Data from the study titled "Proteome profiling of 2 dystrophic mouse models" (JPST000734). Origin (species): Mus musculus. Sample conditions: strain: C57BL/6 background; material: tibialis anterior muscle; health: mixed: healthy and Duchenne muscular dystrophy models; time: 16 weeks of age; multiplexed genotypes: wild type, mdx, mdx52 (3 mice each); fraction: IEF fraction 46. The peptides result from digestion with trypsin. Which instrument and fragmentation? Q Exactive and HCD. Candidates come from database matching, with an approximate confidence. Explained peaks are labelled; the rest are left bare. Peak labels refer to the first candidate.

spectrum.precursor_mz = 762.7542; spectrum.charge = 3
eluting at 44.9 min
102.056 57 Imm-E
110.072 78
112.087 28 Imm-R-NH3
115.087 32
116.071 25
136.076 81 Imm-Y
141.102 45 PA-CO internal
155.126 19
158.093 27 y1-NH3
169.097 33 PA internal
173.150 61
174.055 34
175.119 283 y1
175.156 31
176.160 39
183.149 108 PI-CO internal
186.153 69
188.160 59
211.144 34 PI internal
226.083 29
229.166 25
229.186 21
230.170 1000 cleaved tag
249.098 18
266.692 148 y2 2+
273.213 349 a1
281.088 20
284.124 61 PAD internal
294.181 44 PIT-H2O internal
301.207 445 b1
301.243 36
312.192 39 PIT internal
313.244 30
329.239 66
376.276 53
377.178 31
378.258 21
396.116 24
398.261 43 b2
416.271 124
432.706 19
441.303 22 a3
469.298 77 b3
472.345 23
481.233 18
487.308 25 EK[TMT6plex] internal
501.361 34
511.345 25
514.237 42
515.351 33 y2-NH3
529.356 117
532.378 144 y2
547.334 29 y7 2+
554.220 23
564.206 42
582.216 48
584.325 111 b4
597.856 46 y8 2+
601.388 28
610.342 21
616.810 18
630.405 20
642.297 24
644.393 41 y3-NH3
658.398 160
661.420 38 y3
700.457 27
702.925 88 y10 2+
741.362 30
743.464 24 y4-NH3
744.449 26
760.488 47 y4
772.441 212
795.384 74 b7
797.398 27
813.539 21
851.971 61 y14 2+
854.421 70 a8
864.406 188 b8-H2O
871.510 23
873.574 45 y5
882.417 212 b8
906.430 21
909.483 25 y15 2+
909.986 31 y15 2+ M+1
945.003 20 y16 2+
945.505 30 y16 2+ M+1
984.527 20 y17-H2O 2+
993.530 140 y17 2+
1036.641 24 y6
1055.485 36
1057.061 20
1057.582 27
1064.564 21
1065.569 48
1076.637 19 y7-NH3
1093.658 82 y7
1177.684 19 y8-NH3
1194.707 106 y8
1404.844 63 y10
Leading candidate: [TMT6plex]-APADD[Dehydrated]GGSPITGYLVEK[TMT6plex]R (0.85)
Chemical formula: C96[13C]8H166N24[15N]2O31; Calculated monoisotopic mass: 2285.2421 Da; Precursor mass error: -0.6 ppm; Intensity explained: 69%; Bonds covered: 14 of 17; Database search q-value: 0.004; Protein match: Titin (Ttn, A2ASS6); Position in protein: 21299-21316; Taxon: Mus musculus; Order not fixed by the main ion series: D5-G7, P9-I10